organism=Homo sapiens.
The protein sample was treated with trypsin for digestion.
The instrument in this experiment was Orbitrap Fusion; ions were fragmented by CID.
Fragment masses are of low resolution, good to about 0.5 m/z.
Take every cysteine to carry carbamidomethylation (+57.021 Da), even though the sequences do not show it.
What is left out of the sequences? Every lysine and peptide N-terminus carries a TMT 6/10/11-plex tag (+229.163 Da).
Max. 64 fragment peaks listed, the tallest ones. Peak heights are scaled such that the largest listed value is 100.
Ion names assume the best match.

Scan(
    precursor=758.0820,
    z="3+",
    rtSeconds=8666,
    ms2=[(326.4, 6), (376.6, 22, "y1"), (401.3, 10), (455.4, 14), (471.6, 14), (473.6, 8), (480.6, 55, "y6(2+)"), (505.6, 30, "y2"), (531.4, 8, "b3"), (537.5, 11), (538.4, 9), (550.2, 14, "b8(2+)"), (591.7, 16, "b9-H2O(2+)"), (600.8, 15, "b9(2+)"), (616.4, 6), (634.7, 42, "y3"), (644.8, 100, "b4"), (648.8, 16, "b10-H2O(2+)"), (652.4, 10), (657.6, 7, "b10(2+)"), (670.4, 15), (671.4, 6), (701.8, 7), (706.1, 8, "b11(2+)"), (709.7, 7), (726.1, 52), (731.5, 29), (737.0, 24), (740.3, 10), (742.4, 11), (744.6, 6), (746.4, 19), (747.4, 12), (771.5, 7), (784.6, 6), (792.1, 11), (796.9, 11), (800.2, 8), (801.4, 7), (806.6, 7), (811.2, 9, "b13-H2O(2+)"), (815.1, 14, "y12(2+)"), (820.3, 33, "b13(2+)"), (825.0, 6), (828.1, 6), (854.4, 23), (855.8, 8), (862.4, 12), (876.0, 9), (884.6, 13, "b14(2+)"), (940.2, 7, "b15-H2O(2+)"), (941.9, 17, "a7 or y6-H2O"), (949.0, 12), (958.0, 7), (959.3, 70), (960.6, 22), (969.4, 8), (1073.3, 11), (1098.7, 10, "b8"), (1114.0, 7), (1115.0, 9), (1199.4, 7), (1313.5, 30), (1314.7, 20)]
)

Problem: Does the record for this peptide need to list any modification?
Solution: No modifications to list.

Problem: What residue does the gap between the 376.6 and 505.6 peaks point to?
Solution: Peak-to-peak difference 129.0; matches glutamate (E), residue mass 129.0.

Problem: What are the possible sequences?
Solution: TSLLPIDETNPDLEEK
How sure: secure

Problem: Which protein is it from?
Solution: Activating transcription factor 7-interacting protein 1 (ATF7IP, Q6VMQ6), residues 455 to 470.

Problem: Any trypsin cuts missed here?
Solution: There are none.